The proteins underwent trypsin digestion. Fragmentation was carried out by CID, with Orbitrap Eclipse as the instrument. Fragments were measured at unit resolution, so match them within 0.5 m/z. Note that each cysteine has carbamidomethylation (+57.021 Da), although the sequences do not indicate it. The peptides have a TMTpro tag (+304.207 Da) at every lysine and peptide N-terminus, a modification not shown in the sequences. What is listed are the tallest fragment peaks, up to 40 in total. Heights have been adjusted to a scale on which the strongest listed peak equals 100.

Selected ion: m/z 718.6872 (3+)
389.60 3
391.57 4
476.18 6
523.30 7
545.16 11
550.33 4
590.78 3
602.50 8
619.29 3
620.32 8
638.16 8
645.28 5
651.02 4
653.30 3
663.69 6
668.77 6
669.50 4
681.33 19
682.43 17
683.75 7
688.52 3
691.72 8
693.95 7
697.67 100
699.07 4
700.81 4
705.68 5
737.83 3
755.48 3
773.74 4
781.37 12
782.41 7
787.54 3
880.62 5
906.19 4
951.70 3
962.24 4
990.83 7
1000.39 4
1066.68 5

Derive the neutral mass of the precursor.
2153.040 Da; that is (m/z − 1.00728) times 3.

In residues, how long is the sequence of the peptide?
The peptide is 15 residues long.

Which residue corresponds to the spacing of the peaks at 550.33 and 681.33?
Subtraction gives 131.00, which matches the residue mass of methionine (M) (131.04).

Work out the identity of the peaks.
y4 545.16 | y6 781.37 | y7 880.62 | y8 951.70 | y9 1066.68 | b2 550.33 | b3 681.33 | b7^2+ 602.50 | b8^2+ 638.16 | a3 653.30 | y6 isotope 782.41

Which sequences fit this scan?
MNMPYM[+15.9949]DAVVHEIQR 0.95

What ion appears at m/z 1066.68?
The ion observed at m/z 1066.68 is y9. It represents the last 9 residues (DAVVHEIQR), charge 1+.

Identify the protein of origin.
Cytochrome P450 2E1 (Cyp2e1, Q05421), residues 345 to 359.

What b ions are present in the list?
b2, b3, b7 and b8.

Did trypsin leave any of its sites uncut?
No, none.